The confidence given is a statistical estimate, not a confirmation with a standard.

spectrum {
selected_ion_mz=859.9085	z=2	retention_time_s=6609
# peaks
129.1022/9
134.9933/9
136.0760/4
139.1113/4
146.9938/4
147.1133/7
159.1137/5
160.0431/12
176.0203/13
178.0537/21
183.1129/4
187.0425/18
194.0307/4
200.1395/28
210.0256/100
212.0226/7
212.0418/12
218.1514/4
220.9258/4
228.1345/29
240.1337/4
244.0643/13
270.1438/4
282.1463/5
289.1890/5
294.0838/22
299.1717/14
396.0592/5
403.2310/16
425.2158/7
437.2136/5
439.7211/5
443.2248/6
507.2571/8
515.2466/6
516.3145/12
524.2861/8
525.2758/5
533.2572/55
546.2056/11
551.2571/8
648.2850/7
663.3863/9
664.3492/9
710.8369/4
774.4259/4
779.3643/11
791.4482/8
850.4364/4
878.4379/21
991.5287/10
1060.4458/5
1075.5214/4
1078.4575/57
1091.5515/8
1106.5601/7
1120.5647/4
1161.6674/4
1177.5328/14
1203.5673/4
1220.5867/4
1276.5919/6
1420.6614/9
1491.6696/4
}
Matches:
1) NLAGSVVPAMMDPSSDK | 99%
PTMs: none
Calculated monoisotopic mass: 1717.8015 Da
Intensity explained: 38%
Bond coverage: 8 of 16
Neutral mass: 1717.802 Da
Residues whose order the peaks leave open: N1-L2, G4-S5, P8-M11, P13-D16
Labelled peaks:
- y1-H2O, 129.10
- y1, 147.11
- a2, 200.14
- b2, 228.13
- b3-NH3, 282.15
- b3, 299.17
- b5-H2O, 425.22
- b5, 443.22
- y5-H2O, 515.25
- b6-H2O, 524.29
- y5, 533.26
- internal PAMMD, 546.21
- y6, 648.29
- b9-H2O, 791.45
- y10-H2O, 1060.45
- y10, 1078.46
- y11, 1177.53
- y12, 1276.59

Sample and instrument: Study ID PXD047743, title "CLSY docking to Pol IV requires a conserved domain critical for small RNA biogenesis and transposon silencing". This sample is of Arabidopsis thaliana origin. Flower tissue immunoprecipitation, methanol/ammonium acetate precipitation, reduction, alkylation, trypsin digestion; Easy-nanoLC-1000 coupled to Q-Exactive Plus, data-dependent acquisition, 160 min gradient. Sample details: material: flowers, immunoprecipitated. Proteins were cut into peptides with trypsin.